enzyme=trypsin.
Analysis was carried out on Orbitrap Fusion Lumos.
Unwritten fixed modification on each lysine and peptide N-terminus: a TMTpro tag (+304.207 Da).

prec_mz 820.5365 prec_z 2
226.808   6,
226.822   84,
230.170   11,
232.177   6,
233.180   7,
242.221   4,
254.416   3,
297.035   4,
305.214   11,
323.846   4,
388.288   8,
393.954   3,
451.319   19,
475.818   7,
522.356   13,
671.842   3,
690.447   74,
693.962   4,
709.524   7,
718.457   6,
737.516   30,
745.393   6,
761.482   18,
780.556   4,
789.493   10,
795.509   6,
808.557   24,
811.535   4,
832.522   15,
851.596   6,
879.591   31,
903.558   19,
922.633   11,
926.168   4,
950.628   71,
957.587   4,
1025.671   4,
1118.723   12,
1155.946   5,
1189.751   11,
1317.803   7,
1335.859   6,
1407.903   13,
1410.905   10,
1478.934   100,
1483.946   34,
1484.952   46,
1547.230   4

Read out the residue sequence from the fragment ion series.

A precursor at m/z 820.5365 with charge 2+ means a neutral mass of 1639.058 Da.

The y ladder begins at 19.018 (water plus a proton) and is read from the C-terminus:
y1 451.319: +432.301 = K(+304.21)
y2 522.356: +71.037 = A
y4 690.447: +168.091 = a gap that fits A + P (order open)
y5 761.482: +71.035 = A
y6 832.522: +71.040 = A
y7 903.558: +71.036 = A
Whole peptide (MH+) minus the last y ion: 736.51 = K(+304.21) with the terminal +304.21

b ladder, read from the N-terminal end, beginning with a proton (1.007):
b1 737.516: +736.509 = K(+304.21) with the terminal +304.21
b2 808.557: +71.041 = A
b3 879.591: +71.034 = A
b4 950.628: +71.037 = A
b6 1118.723: +168.095 = a gap that fits A + P (order open)
b7 1189.751: +71.028 = A
Beyond the last b ion, up to the whole peptide (MH+, less water): 432.30 = K(+304.21)

These singly charged ions give only part of the sequence: KAAA[168.095 Da]AK.

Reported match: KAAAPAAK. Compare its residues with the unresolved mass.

168.095: PA, 168.090 by calculation
Its calculated mass is 1639.060 Da, and the precursor gives 1639.058.

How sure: confident
Fragment matches:
305.214 → whole tag
451.319 → y1+
475.818 → b4++
522.356 → y2+
690.447 → y4+
709.524 → a1+
737.516 → b1+
761.482 → y5+
780.556 → a2+
808.557 → b2+
811.535 → prec-H2O++
832.522 → y6+
851.596 → a3+
879.591 → b3+
903.558 → y7+
922.633 → a4+
950.628 → b4+
1118.723 → b6+
1189.751 → b7+